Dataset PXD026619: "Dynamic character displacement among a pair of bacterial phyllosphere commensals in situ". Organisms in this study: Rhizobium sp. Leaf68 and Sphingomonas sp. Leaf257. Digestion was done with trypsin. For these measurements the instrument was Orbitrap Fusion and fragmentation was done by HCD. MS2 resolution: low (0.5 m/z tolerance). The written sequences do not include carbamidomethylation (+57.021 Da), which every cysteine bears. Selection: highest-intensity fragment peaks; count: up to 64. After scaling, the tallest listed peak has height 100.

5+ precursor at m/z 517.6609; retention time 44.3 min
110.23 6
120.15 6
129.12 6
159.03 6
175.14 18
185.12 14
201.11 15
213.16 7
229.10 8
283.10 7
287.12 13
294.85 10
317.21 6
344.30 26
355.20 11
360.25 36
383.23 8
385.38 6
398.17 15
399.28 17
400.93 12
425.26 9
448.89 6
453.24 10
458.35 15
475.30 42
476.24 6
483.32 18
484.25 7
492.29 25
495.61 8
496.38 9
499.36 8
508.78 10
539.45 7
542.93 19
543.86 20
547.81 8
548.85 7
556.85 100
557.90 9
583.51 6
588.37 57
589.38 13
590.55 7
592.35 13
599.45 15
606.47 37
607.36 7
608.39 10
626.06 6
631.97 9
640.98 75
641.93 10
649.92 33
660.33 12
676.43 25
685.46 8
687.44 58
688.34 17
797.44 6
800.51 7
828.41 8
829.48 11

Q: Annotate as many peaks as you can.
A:
556.85 b10(2+)
687.44 y6
588.37 y5
475.30 y4
606.47 b11(2+)
360.25 y3
649.92 b12(2+)
344.30 y6(2+)
676.43 b13-H2O(2+)
492.29 b5-H2O or b9(2+)
543.86 y10(2+)
175.14 y1
688.34 y6 isotope
458.35 y8(2+) or y4-NH3
185.12 b2-H2O
589.38 y5 isotope
400.93 y7(2+)
829.48 b7
608.39 y11(2+)
294.85 y5(2+)
453.24 b4
425.26 a4
685.46 b13(2+)
800.51 y7
476.24 y4 isotope
110.23 Imm-H

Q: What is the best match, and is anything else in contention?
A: DSIHGRYPGEVSAEGNDIVIDGKR
Confidence: 99%

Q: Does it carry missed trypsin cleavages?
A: Uncut after R6 and K23; total 2.

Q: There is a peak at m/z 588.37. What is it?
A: The ion y5 gives the peak at m/z 588.37; it corresponds to the last 5 residues (IDGKR), charge 1+.

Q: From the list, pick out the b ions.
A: b4, b7, b10, b11, b12 and b13.

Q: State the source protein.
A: Glyceraldehyde-3-phosphate dehydrogenase (gapA, A0A147J2A9, Sphingomonas sanguinis), residues 50 to 73.